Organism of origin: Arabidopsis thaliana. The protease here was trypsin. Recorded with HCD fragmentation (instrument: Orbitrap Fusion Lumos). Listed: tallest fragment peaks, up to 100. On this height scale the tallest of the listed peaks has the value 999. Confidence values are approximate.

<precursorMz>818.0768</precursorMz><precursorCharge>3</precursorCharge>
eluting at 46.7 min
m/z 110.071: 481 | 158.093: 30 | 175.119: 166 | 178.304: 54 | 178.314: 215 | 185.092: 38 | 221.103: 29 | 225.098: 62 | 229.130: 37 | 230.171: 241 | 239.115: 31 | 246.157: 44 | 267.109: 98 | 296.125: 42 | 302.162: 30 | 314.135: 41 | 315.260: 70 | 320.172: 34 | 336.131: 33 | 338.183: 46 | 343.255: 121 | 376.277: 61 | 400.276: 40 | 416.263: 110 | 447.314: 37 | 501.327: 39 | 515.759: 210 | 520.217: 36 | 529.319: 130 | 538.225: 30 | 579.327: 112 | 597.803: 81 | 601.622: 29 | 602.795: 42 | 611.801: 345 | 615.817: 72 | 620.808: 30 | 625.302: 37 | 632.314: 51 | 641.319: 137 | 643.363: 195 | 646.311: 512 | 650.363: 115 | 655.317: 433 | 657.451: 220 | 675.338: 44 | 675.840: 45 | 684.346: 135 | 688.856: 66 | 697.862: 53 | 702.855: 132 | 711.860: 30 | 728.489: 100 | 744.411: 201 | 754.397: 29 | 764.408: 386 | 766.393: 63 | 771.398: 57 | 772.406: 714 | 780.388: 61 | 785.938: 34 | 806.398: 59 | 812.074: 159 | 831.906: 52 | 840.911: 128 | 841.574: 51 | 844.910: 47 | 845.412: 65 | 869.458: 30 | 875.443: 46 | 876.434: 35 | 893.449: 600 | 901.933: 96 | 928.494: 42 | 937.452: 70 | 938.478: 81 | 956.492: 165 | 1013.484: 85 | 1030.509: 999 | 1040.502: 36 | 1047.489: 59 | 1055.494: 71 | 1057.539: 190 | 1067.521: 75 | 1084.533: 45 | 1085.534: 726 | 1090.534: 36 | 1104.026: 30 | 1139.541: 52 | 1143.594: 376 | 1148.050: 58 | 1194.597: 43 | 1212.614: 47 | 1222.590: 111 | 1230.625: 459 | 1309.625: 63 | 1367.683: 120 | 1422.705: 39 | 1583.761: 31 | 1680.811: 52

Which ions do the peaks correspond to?
y_1 175.119
y_2 246.157
y_4 416.263
y_5 579.327
y_6 650.363
y_7 764.408
y_8 893.449
y_9 1030.509
y_9^2 515.759
y_10 1143.594
y_11 1230.625
y_11^2 615.817
y_12 1367.683
y_12^2 684.346
y_14 1583.761
y_15 1680.811
y_15^2 840.911
y_19^2 1055.494
b_1 343.255
b_2 400.276
b_3 529.319
b_4 643.363
b_5 772.406
b_6 869.458
b_7 956.492
b_8 1085.534
b_9 1222.590
b_9^2 611.801
b_10 1309.625
b_10^2 655.317
b_11 1422.705
b_11^2 711.860
b_12^2 780.388
b_13^2 844.910
b_14^2 901.933
b_15^2 937.452
b_17^2 1047.489
b_18^2 1104.026
y_1-17 158.093
y_2-17 229.130
y_8-18 875.443
y_9-17 1013.484
y_11-18 1212.614
y_12-18^2 675.338
y_15-18^2 831.906
b_5-18 754.397
b_7-18 938.478
b_8-18 1067.521
b_9-18^2 602.795
b_10-18^2 646.311
b_11-18^2 702.855
a_1 315.260
a_3 501.327
a_5 744.411
a_7 928.494
a_8 1057.539
a_9 1194.597
precursor-18^3 812.074
int PS 185.092
int HS 225.098
int EH-28 239.115
int EH 267.109
int EPS-18 296.125
int EPS 314.135
int HSI-18 320.172
int HSI 338.183
int PSEHS 538.225
imm H 110.071
tag ion 230.171
y_12-18^2 M+1 675.840
b_13^2 M+1 845.412

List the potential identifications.
(+229.16)-IGENEPSEHSIHENAYGLAR
Probability: 99%